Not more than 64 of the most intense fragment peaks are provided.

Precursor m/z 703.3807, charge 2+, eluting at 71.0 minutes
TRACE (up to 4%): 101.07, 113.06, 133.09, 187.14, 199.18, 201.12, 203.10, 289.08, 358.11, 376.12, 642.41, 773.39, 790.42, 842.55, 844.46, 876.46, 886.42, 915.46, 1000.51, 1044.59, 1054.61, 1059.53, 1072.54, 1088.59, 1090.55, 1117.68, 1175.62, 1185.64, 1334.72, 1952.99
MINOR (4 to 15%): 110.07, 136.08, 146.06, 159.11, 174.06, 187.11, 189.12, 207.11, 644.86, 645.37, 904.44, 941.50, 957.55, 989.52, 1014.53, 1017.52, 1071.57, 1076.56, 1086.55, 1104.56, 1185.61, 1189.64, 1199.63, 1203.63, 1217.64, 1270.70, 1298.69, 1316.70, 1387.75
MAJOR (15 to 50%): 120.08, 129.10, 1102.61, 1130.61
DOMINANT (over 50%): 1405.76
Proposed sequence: (+42.01)-MDSLRKMLISVA
Posterior probability: 99%
Not ruled out: nothing close
Molecular formula: C60H108N16O18S2; Monoisotopic mass: 1404.7469 Da; Error: -0.0 ppm; Matched intensity: 52%; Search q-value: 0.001; Source protein: Ubiquinol-cytochrome-c reductase complex assembly factor 3 (UQCC3, Q6UW78); Position in protein: 1-12; Taxon: Homo sapiens; Observed mass: 1404.747 Da
Matched peaks: 146.06 a1, 174.06 b1, 189.12 y2, 289.08 b2, 358.11 b3-H2O, 376.12 b3, 773.39 b6, 886.42 b7-H2O, 904.44 b7, 989.52 a8, 1017.52 b8, 1102.61 a9, 1117.68 y10, 1130.61 b9, 1189.64 a10, 1199.63 b10-H2O, 1217.64 b10, 1298.69 b11-H2O, 1316.70 b11, 1405.76 parent

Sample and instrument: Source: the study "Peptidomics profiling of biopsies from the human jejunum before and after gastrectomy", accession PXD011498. Source organism: Homo sapiens. Experimental condition: material: jejunum biopsy tissue; extract: peptides, guanidine HCl homogenate, acetonitrile precipitation, HLB solid phase extraction, reduced and alkylated. Which protease was used? None; the peptides were measured undigested. Acquisition was done on Q Exactive.